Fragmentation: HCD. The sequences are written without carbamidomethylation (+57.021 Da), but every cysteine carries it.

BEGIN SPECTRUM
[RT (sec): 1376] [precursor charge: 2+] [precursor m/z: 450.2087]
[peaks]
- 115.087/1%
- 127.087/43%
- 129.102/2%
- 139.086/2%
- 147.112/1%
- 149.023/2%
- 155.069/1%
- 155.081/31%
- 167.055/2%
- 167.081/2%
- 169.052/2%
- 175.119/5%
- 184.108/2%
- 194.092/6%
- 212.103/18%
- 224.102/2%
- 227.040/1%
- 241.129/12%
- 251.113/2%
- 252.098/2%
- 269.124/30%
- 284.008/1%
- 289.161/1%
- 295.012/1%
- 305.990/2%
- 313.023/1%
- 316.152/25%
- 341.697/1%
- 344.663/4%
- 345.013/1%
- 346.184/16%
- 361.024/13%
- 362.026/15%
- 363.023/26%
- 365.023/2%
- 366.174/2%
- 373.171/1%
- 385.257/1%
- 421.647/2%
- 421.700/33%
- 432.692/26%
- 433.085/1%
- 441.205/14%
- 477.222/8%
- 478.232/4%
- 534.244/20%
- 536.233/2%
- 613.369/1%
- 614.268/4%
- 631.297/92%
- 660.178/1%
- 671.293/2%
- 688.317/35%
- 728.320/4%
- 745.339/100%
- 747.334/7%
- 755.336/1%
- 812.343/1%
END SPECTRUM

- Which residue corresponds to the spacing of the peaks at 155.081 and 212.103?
  The residue matching the gap of 57.022 is glycine (G), residue mass 57.021.

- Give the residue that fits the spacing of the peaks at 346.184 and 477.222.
  The step is 131.038; methionine (M) has residue mass 131.040 and matches it.

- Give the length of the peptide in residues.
  Peptide length = 10 residues.

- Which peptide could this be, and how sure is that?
  GPGGPGMGNR
Conf.: 0.99

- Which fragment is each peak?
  [(127.09, "a2"), (155.08, "b2"), (175.12, "y1"), (184.11, "a3"), (194.09, "b3-H2O"), (212.10, "b3"), (241.13, "a4"), (251.11, "b4-H2O"), (269.12, "b4"), (289.16, "y2"), (316.15, "y6++"), (344.66, "y7++"), (346.18, "y3"), (366.17, "b5"), (373.17, "y8++"), (421.70, "y9++"), (441.21, "prec-H2O++"), (477.22, "y4"), (534.24, "y5"), (614.27, "y6-NH3"), (631.30, "y6"), (671.29, "y7-NH3"), (688.32, "y7"), (728.32, "y8-NH3"), (745.34, "y8")]